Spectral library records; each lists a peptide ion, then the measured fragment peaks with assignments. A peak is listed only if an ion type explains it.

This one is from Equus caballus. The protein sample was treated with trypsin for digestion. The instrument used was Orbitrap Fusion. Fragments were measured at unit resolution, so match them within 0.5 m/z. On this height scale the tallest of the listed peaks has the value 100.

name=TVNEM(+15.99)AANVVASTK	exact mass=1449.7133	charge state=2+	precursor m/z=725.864
#Mass  Relative [%]  assignment
406.18  10  y4
505.30  10  y5
625.92  44  y12++
716.63  100  prec-H2O++
789.33  12  y8
860.39  12  y9
1007.57  18  y10
1250.52  9  y12
Match probability: 99%